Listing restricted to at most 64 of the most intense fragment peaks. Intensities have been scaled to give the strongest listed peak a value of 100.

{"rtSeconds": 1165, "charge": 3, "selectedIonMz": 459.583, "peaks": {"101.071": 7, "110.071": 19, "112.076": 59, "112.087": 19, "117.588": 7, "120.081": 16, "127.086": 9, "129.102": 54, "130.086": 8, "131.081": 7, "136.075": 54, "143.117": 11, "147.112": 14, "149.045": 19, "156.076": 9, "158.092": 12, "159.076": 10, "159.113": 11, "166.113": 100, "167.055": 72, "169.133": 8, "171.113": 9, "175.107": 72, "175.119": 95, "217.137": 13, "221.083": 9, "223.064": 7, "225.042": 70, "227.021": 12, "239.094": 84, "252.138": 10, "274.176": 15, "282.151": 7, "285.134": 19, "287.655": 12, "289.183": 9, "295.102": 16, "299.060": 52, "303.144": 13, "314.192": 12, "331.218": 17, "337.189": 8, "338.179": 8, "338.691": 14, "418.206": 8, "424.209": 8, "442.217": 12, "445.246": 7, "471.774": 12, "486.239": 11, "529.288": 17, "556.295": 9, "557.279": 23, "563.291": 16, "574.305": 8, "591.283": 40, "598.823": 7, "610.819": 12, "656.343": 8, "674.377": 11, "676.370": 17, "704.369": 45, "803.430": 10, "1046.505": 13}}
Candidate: YRDGVLVAGDRR [99%]
Modifications: none
Chemical formula: C58H97N21O18
Cleavages seen: 8 of 11
Source protein: Putative Proteasome, beta subunit (NITMOv2_0803, A0A0K2G8F0)
Residues: 41-52
Organism: Nitrospira moscoviensis
Annotation:
- 112.087: immonium R-NH3
- 136.075: immonium Y
- 158.092: y1-NH3
- 166.113: y2 2+
- 175.119: y1
- 252.138: y4 2+
- 287.655: y5 2+
- 303.144: b2-NH3
- 314.192: y2-NH3
- 331.218: y2
- 337.189: y6 2+
- 471.774: y9 2+
- 486.239: y4-NH3
- 529.288: y10 2+
- 556.295: y5-H2O
- 557.279: y5-NH3
- 563.291: a5
- 574.305: y5
- 591.283: b5
- 598.823: y11-NH3 2+
- 656.343: y6-NH3
- 676.370: a6
- 704.369: b6
- 803.430: b7

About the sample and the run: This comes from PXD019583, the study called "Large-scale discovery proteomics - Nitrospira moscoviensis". The sample was obtained from Nitrospira moscoviensis. The sample: run type: fraction series; strain: M-1; genome: NZ_CP011801.1; material: cells; medium: NOB mineral salts medium with nitrite; setting: membrane bioreactor, steady state; extract: soluble protein fraction, high pH reversed-phase fractionated; fraction: high pH fraction 3. Protease: trypsin. Instrument: Q Exactive.